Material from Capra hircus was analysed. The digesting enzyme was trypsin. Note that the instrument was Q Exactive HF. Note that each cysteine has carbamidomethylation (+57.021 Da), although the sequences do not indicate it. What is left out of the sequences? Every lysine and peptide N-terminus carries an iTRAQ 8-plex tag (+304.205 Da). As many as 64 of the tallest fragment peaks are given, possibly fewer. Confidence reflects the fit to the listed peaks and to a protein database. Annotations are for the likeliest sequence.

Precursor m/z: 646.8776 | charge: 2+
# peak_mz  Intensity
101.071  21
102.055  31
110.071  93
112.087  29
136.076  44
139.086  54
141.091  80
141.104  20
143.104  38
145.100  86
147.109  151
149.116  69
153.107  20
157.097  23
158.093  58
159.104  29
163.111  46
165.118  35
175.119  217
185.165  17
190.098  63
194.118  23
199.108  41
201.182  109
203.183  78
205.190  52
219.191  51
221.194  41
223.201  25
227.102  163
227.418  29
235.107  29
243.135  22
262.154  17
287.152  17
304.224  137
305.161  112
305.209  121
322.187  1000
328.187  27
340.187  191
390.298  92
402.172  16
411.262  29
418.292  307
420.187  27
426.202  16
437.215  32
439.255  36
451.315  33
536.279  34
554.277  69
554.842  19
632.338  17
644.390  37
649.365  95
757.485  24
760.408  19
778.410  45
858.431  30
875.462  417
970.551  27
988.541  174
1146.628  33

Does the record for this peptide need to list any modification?
No reportable modification.

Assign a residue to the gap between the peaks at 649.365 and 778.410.
Between the peaks lies a gap of 129.045, matching glutamate (E), for which the residue mass is 129.043.

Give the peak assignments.
175.12 is y1 +R; 322.19 is y2 +F; 437.22 is y3 +D; 536.28 is y4 +V; 649.37 is y5 +L; 778.41 is y6 +E; 875.46 is y7 +P; 418.29 is b1 +L; 644.39 is b3 +PE; 757.49 is b4 +L; 158.09 is y1-NH3; 305.16 is y2-NH3; 420.19 is y3-NH3; 632.34 is y5-NH3; 760.41 is y6-H2O; 858.43 is y7-NH3; 390.30 is a1; 199.11 is PE-CO internal; 227.10 is PE internal; 243.14 is EL internal; 328.19 is LVD internal; 340.19 is PEL internal; 439.26 is PELV internal; 102.06 is E immonium; 112.09 is R-NH3 immonium

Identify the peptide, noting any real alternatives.
1. LPELVDFR: 99%

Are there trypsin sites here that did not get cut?
Missed sites: 0.

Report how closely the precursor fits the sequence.
Calculated m/z 646.8794 implies an error of -2.8 ppm.

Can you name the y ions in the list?
y1, y2, y3, y4, y5, y6 and y7.

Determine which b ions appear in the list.
b1, b3 and b4.